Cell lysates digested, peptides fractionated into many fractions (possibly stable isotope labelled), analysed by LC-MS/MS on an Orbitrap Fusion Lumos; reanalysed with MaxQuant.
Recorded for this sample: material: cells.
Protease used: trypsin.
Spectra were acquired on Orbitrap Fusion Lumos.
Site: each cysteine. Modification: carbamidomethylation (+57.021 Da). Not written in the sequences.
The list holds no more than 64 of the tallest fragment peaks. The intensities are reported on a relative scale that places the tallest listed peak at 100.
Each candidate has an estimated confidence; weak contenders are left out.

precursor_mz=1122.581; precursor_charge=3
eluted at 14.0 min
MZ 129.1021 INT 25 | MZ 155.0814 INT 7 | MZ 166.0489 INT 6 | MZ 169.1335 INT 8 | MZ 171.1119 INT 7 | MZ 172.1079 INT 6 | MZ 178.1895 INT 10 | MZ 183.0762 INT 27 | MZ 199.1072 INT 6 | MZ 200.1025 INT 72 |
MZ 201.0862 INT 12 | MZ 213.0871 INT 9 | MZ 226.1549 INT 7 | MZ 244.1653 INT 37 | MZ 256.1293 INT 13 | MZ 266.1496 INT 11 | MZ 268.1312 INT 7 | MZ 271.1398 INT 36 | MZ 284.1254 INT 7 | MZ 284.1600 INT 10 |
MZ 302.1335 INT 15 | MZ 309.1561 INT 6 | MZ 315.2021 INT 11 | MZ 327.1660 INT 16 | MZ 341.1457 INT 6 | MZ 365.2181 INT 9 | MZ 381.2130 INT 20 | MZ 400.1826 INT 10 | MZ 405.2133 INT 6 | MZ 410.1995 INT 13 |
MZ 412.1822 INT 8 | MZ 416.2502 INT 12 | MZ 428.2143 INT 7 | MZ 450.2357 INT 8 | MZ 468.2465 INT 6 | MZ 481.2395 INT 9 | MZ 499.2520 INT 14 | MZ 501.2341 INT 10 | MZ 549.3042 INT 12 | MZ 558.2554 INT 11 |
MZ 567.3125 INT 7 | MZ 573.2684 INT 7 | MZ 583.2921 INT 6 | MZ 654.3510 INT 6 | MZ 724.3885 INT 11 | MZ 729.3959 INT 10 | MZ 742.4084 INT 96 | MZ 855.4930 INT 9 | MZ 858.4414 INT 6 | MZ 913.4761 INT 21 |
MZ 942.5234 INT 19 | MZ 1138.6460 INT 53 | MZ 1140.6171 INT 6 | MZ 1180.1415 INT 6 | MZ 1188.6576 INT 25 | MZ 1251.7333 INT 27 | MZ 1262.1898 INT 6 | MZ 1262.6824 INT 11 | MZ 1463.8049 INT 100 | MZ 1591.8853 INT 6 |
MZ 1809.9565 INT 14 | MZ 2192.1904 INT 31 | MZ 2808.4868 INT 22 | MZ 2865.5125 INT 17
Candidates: {"AQAETGPTSFPSPVSVSMKPDLPVSLPTQTAPK": "99%"}
Mods: none
Elemental formula: C149H241N37O49S
Calculated mass: 3364.7225 Da
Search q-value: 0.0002
Matched peaks: 129.1021 = y1-H2O+ | 155.0814 = internal-GP | 171.1119 = internal-PT-CO | 172.1079 = a2+ | 183.0762 = b2-NH3+ | 199.1072 = internal-PT | 200.1025 = b2+ | 201.0862 = internal-AE | 213.0871 = internal-PD | 226.1549 = y2-H2O+ | 244.1653 = y2+ | 256.1293 = internal-TGP | 266.1496 = internal-SPV-H2O | 271.1398 = b3+ | 284.1254 = internal-AET-H2O | 284.1600 = internal-SPV | 302.1335 = internal-AET | 309.1561 = internal-PTQ-H2O | 315.2021 = y3+ | 327.1660 = internal-PTQ | 381.2130 = internal-PSPV | 400.1826 = b4+ | 416.2502 = y4+ | 428.2143 = internal-PTQT | 468.2465 = internal-PSPVS | 499.2520 = internal-PTQTA | 501.2341 = b5+ | 558.2554 = b6+ | 567.3125 = internal-PSPVSV | 742.4084 = y7+ | 855.4930 = y8+ | 942.5234 = y9+ | 1138.6460 = y11+ | 1180.1415 = y23-NH3++ | 1188.6576 = y23++ | 1251.7333 = y12+ | 1262.1898 = y24++ | 1262.6824 = y24++ M+1 | 1463.8049 = y14+ | 2192.1904 = y21+ | 2808.4868 = y27+ | 2865.5125 = y28+